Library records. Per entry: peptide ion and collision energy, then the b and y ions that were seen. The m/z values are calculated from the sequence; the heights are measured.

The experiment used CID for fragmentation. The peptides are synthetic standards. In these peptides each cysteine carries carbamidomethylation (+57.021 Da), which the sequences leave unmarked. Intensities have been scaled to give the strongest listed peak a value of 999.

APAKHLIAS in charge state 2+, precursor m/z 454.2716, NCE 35
169.10 (40) <b2>
177.09 (100) <y2>
240.13 (10) <b3>
290.17 (20) <y3>
309.69 (30) <b6²⁺>
366.23 (470) <b7²⁺>
368.23 (60) <b4>
370.23 (30) <y7²⁺>
401.75 (999) <b8²⁺>
403.26 (30) <y4>
418.75 (310) <y8²⁺>
540.31 (20) <y5>
618.37 (110) <b6>
668.41 (20) <y6>
731.46 (270) <b7>
739.45 (80) <y7>

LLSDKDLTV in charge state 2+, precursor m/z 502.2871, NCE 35
219.13 (60) <y2>
227.18 (290) <b2>
314.21 (30) <b3>
429.23 (50) <b4>
443.75 (80) <b8²⁺>
445.75 (20) <y8²⁺>
557.33 (20) <b5>
575.34 (20) <y5>
672.36 (10) <b6>
690.37 (40) <y6>
777.40 (999) <y7>
785.44 (110) <b7>
886.49 (190) <b8>
890.48 (30) <y8>

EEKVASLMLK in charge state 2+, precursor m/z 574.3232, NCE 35
259.09 (53) <b2>
260.20 (105) <y2>
279.15 (13) <b5²⁺>
296.18 (26) <y5²⁺>
322.67 (39) <b6²⁺>
331.70 (53) <y6²⁺>
379.21 (26) <b7²⁺>
381.23 (13) <y7²⁺>
387.19 (66) <b3>
391.24 (92) <y3>
444.73 (53) <b8²⁺>
445.28 (434) <y8²⁺>
486.26 (197) <b4>
501.27 (223) <b9²⁺>
504.32 (118) <y4>
509.80 (618) <y9²⁺>
557.29 (368) <b5>
591.35 (263) <y5>
644.33 (66) <b6>
662.39 (999) <y6>
757.41 (53) <b7>
761.46 (683) <y7>
888.45 (79) <b8>
889.55 (184) <y8>
1001.53 (171) <b9>
1018.60 (79) <y9>

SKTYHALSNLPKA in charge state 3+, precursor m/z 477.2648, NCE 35
216.13 (46) <b2>
218.15 (23) <y2>
309.16 (81) <b5²⁺>
315.20 (81) <y3>
317.18 (46) <b3>
344.67 (70) <b6²⁺>
371.73 (12) <y7²⁺>
401.22 (58) <b7²⁺>
428.29 (35) <y4>
444.73 (23) <b8²⁺>
501.75 (46) <b9²⁺>
542.33 (35) <y5>
557.31 (35) <y10²⁺>
558.30 (174) <b10²⁺>
607.83 (999) <y11²⁺>
617.30 (46) <b5>
629.36 (139) <y6>
671.88 (314) <y12²⁺>
688.34 (12) <b6>
742.45 (81) <y7>
813.48 (58) <y8>

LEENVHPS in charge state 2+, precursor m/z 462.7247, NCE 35
203.10 (80) <y2>
243.13 (460) <b2>
340.16 (170) <y3>
372.18 (60) <b3>
406.18 (30) <y7²⁺>
439.23 (50) <y4>
486.22 (20) <b4>
553.27 (140) <y5>
585.29 (90) <b5>
682.32 (999) <y6>
722.35 (90) <b6>
811.36 (100) <y7>

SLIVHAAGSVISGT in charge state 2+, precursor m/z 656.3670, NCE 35
264.12 (77) <y3>
377.20 (192) <y4>
468.27 (115) <b10²⁺>
476.27 (115) <y5>
524.81 (230) <b11²⁺>
550.33 (115) <b5>
556.31 (115) <y12²⁺>
563.30 (77) <y6>
568.33 (461) <b12²⁺>
596.84 (999) <b13²⁺>
620.33 (230) <y7>
621.37 (154) <b6>
691.36 (38) <y8>
692.41 (230) <b7>
749.43 (77) <b8>
762.40 (38) <y9>
836.46 (230) <b9>
899.46 (77) <y10>
935.53 (346) <b10>
998.53 (38) <y11>
1048.61 (768) <b11>
1135.65 (77) <b12>
1192.67 (77) <b13>

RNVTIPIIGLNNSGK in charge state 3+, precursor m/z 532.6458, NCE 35
204.13 (10) <y2>
291.17 (20) <y3>
292.68 (30) <b5²⁺>
316.67 (20) <y6²⁺>
341.21 (390) <b6²⁺>
345.18 (90) <y7²⁺>
397.75 (290) <b7²⁺>
401.72 (430) <y8²⁺>
405.21 (50) <y4>
454.29 (749) <b8²⁺>
471.27 (30) <b4>
482.80 (350) <b9²⁺>
506.79 (829) <y10²⁺>
519.25 (260) <y5>
539.34 (40) <b10²⁺>
584.35 (599) <b5>
596.36 (80) <b11²⁺>
632.34 (290) <y6>
653.39 (50) <b12²⁺>
689.36 (999) <y7>
696.90 (80) <b13²⁺>
725.41 (20) <b14²⁺>
794.49 (609) <b7>
802.44 (310) <y8>
907.57 (40) <b8>
915.53 (20) <y9>
964.59 (60) <b9>
1012.58 (30) <y10>

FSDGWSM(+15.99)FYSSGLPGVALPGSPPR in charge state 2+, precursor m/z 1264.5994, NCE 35
369.22 (20) <y3>
593.24 (10) <b5>
610.33 (460) <y6>
723.41 (140) <y7>
794.45 (260) <y8>
893.52 (20) <y9>
950.54 (20) <y10>
974.37 (10) <b8>
1047.59 (999) <y11>
1090.04 (10) <y21²⁺>
1137.43 (30) <b9>
1160.68 (30) <y12>
1217.70 (80) <y13>
1224.47 (40) <b10>
1304.73 (60) <y14>
1311.50 (10) <b11>
1368.52 (10) <b12>
1391.76 (110) <y15>
1481.60 (340) <b13>
1554.83 (50) <y16>
1578.66 (10) <b14>
1701.90 (40) <y17>
1734.75 (120) <b16>
1805.78 (90) <b17>
1848.93 (10) <y18>
1918.87 (310) <b18>
1935.96 (30) <y19>

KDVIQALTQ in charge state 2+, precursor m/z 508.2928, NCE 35
147.08 (93) <y1>
244.13 (41) <b2>
248.12 (628) <y2>
343.20 (124) <b3>
361.21 (124) <y3>
384.73 (21) <b7²⁺>
432.25 (330) <y4>
435.26 (113) <b8²⁺>
456.28 (381) <b4>
560.30 (309) <y5>
584.34 (422) <b5>
655.38 (216) <b6>
673.39 (103) <y6>
768.46 (999) <b7>
772.46 (113) <y7>
869.51 (711) <b8>